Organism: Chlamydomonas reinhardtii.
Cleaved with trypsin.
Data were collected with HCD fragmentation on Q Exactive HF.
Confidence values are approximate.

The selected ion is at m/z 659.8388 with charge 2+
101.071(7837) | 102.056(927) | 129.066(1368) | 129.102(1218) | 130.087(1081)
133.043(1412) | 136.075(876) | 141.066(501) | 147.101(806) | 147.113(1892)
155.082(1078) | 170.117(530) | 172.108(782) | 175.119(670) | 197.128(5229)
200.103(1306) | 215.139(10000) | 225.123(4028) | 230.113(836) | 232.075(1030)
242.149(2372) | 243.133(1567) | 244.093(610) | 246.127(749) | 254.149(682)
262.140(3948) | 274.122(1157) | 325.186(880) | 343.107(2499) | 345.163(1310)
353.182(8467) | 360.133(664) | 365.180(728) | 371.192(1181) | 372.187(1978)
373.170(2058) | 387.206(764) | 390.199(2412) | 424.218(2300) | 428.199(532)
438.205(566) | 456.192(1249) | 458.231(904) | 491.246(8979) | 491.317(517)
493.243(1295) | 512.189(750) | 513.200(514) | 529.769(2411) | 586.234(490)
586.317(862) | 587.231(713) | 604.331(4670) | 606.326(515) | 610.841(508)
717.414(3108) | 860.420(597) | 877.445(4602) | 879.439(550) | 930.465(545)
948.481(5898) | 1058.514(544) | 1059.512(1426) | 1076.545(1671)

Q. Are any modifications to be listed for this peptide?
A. Yes, the peptide has carbamidomethylation on C5.

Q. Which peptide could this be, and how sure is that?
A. {"ELQAC(cam)LLTQDK": "99%"}

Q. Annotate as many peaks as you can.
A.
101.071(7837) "immonium Q" | 102.056(927) "a1" | 129.066(1368) "?" | 129.102(1218) "y1-H2O" | 130.087(1081) "y1-NH3"
133.043(1412) "immonium C(cam)" | 136.075(876) "?" | 141.066(501) "?" | 147.101(806) "?" | 147.113(1892) "y1"
155.082(1078) "?" | 170.117(530) "?" | 172.108(782) "QA-CO internal" | 175.119(670) "?" | 197.128(5229) "?"
200.103(1306) "QA internal" | 215.139(10000) "a2" | 225.123(4028) "b2-H2O" | 230.113(836) "TQ internal" | 232.075(1030) "AC(cam) internal"
242.149(2372) "LQ internal" | 243.133(1567) "b2" | 244.093(610) "QD internal" | 246.127(749) "C(cam)L-CO internal" | 254.149(682) "?"
262.140(3948) "y2" | 274.122(1157) "C(cam)L internal" | 325.186(880) "?" | 343.107(2499) "?" | 345.163(1310) "?"
353.182(8467) "b3-H2O" | 360.133(664) "QAC(cam) internal" | 365.180(728) "?" | 371.192(1181) "b3" | 372.187(1978) "y3-H2O"
373.170(2058) "y3-NH3" | 387.206(764) "C(cam)LL internal" | 390.199(2412) "y3" | 424.218(2300) "b4-H2O" | 428.199(532) "?"
438.205(566) "?" | 456.192(1249) "?" | 458.231(904) "?" | 491.246(8979) "y4" | 491.317(517) "?"
493.243(1295) "?" | 512.189(750) "?" | 513.200(514) "?" | 529.769(2411) "y9-H2O++" | 586.234(490) "?"
586.317(862) "y5-H2O" | 587.231(713) "?" | 604.331(4670) "y5" | 606.326(515) "?" | 610.841(508) "?"
717.414(3108) "y6" | 860.420(597) "y7-NH3" | 877.445(4602) "y7" | 879.439(550) "?" | 930.465(545) "y8-H2O"
948.481(5898) "y8" | 1058.514(544) "?" | 1059.512(1426) "y9-NH3" | 1076.545(1671) "y9"

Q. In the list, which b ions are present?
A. b2 and b3.